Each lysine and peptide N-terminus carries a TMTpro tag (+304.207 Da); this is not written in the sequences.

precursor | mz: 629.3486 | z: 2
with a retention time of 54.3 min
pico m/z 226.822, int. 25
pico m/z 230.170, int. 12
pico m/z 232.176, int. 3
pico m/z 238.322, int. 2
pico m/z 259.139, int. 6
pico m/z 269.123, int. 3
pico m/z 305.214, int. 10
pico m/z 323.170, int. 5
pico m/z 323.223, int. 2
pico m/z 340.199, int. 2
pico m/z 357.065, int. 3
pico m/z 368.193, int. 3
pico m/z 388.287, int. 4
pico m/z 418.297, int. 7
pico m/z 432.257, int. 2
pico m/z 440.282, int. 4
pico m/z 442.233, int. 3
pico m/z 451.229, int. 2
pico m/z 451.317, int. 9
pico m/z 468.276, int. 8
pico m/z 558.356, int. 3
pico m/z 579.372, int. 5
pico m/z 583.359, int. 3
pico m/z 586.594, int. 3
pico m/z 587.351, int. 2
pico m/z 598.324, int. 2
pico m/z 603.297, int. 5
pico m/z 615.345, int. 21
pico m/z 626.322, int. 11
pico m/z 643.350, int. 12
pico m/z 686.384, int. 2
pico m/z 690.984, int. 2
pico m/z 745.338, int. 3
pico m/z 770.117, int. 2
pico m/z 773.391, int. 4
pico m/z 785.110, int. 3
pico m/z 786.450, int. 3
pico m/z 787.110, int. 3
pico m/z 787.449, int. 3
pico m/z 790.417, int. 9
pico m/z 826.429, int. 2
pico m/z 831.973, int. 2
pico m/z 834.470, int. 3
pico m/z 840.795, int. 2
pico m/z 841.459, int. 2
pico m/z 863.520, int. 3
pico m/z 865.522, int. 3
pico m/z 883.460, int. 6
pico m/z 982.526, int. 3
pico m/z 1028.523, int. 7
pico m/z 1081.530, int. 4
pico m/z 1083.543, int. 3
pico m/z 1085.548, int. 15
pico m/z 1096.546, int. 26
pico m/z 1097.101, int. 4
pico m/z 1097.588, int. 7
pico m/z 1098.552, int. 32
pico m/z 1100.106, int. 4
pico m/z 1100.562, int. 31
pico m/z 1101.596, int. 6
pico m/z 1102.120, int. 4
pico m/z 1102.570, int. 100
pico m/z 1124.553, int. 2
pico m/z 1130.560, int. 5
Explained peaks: 259.14 y2-NH3, 305.21 intact tag, 432.26 y4, 440.28 a1, 468.28 b1, 587.35 a2, 615.35 b2, 626.32 y6-NH3, 643.35 y6, 773.39 y7-NH3, 790.42 y7, 826.43 b4, 883.46 b5, 982.53 b6
Putative IDs:
1. YFPNGVTR (prob. 99%)
Molecular formula: C52[13C]7H89N13[15N]2O15 | Calculated monoisotopic mass: 1256.6838 Da | Bond coverage: 5 of 7 | Observed mass: 1256.683 Da

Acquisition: Digestion protease: trypsin. What were the spectra measured on? Orbitrap Fusion Lumos.